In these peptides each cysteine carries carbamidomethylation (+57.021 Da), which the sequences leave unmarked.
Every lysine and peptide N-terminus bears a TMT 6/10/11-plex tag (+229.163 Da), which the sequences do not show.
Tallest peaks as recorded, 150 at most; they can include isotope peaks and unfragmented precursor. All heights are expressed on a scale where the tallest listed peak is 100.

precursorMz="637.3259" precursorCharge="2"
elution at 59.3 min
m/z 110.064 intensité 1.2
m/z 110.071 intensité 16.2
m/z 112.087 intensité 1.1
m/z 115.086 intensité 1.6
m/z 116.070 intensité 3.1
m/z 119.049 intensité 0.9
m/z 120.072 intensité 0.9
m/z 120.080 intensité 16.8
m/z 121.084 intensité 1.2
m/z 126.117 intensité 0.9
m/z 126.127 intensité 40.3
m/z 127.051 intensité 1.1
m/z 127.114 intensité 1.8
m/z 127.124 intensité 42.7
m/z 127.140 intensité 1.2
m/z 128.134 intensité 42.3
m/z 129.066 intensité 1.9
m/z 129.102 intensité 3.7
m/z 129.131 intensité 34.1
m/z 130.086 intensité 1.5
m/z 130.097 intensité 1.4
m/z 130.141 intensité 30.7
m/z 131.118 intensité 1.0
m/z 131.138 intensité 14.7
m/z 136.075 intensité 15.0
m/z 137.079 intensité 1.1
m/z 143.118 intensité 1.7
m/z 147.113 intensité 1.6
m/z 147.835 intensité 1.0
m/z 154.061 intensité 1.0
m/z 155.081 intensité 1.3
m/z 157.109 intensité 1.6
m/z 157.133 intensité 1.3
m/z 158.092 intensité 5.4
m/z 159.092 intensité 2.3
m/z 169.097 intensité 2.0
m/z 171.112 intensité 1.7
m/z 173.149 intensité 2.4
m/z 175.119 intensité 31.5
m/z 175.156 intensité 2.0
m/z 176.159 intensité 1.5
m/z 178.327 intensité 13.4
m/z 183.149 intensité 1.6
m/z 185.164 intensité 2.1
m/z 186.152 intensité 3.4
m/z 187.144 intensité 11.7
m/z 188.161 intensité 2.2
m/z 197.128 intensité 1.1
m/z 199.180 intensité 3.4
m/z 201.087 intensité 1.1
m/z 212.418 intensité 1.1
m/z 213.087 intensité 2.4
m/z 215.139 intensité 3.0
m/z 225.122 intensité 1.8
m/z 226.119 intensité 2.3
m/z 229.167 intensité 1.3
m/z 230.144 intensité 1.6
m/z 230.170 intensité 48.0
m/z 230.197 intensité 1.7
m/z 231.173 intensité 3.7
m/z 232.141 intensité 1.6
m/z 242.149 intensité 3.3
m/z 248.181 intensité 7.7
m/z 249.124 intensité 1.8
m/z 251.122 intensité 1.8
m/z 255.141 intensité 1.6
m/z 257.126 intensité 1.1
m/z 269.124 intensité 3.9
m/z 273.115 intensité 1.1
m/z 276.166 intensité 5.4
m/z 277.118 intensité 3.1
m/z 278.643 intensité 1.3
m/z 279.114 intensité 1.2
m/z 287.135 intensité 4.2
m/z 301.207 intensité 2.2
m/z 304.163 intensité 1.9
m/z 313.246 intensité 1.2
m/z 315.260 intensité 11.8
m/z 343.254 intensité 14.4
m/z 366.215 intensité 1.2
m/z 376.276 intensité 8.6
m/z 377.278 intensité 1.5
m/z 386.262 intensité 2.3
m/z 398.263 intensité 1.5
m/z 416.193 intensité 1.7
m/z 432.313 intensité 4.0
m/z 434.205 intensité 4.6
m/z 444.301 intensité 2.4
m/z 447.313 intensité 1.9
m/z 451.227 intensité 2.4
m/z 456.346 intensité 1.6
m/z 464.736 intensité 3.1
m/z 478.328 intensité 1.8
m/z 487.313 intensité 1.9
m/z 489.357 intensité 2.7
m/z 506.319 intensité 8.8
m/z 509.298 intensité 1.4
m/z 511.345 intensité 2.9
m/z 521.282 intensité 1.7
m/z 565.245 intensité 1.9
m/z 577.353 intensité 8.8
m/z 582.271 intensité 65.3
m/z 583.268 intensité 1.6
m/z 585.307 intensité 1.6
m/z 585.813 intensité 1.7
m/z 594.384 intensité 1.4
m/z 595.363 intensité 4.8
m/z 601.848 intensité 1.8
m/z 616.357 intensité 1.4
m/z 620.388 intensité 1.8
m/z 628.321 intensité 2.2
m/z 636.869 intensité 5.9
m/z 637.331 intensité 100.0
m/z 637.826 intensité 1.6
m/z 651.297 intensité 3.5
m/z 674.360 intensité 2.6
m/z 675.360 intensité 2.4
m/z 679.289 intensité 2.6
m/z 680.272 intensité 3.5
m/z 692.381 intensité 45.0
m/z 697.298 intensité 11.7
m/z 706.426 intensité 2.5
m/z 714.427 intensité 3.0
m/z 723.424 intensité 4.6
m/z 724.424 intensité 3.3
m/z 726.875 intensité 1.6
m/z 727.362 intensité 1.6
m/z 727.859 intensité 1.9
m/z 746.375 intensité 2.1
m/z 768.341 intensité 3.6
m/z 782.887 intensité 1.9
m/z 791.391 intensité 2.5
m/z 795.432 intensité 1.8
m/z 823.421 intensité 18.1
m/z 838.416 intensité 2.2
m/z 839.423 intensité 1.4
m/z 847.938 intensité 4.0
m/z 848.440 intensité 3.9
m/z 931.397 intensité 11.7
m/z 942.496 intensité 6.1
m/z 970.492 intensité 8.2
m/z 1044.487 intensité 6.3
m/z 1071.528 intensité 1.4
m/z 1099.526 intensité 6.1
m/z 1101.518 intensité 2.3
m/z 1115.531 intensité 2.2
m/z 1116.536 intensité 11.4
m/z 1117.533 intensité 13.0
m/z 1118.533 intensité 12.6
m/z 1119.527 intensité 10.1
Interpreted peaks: 175.119 y1; 304.163 y2; 451.227 y3; 582.271 y4; 697.298 y5; 768.341 y6; 931.397 y7; 343.254 b1; 506.319 b2; 577.353 b3; 692.381 b4; 823.421 b5; 970.492 b6; 1099.526 b7; 157.109 y1-18; 158.092 y1-17; 287.135 y2-17; 434.205 y3-17; 565.245 y4-17; 679.289 y5-18; 680.272 y5-17; 315.260 a1; 478.328 a2; 795.432 a5; 942.496 a6; 628.321 precursor-18^2+; 249.124 int. FE-28; 251.122 int. MF-28; 277.118 int. FE; 279.114 int. MF; 112.087 Imm-R-17; 120.080 Imm-F; 136.075 Imm-Y; 230.170 tag ion; 126.117 reporter; 126.127 reporter; 127.124 reporter; 127.140 reporter; 128.134 reporter; 129.131 reporter; 130.141 reporter; 131.138 reporter; 121.084 Imm-F 13C; 137.079 Imm-Y 13C; 231.173 tag ion 13C
Call: LYAN[+0.9840]MFER
Match probability: 99%
Chemical formula: C55[13C]4H89N12[15N]O16S
Calculated monoisotopic mass: 1272.6375 Da
Intensity explained: 59%
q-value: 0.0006
Species: Homo sapiens
Order not shown by the fragments: none

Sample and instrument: Organism(s): Homo sapiens. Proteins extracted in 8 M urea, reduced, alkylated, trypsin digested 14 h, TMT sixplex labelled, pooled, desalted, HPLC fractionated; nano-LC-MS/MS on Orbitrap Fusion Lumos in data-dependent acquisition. Sample conditions: material: cultured cells. The digest was prepared with trypsin. Precursors were fragmented using HCD; instrument: Orbitrap Fusion Lumos.